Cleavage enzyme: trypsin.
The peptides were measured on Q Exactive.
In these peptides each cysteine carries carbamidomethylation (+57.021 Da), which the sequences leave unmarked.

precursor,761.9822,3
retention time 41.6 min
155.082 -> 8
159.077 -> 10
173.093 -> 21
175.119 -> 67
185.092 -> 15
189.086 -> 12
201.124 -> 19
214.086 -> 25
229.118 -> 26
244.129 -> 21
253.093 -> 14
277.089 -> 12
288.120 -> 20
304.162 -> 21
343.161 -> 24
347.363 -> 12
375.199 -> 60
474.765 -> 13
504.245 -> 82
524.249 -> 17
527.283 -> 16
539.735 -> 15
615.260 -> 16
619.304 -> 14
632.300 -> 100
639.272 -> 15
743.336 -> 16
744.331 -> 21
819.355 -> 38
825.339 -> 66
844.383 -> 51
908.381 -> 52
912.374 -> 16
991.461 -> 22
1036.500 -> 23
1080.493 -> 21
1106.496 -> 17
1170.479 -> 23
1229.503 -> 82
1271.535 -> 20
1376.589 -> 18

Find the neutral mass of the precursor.
2282.925 Da, the result of (m/z minus 1.00728) times 3.

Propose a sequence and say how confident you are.
TGEVHDGESTTDFM(ox)EQEAER
Match probability: 0.99

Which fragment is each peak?
632.300 is y5, 1229.503 is b12, 504.245 is y4, 175.119 is y1, 825.339 is b8, 375.199 is y3, 908.381 is y7, 844.383 is y7-CH4SO, 229.118 is int EV, 1170.479 is y9, 304.162 is y2, 1271.535 is y10, 288.120 is b3, 201.124 is int EV-CO, 524.249 is b5, 912.374 is b9, 615.260 is b12²⁺, 743.336 is y6-H2O, 639.272 is b6, 253.093 is int HD, 189.086 is int ST, 159.077 is b2

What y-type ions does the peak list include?
y1, y2, y3, y4, y5, y7, y9 and y10.

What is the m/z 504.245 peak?
mz=504.245; ion=y4; description=the last 4 residues (EAER), charge 1+

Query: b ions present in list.
b2, b3, b5, b6, b8, b9 and b12.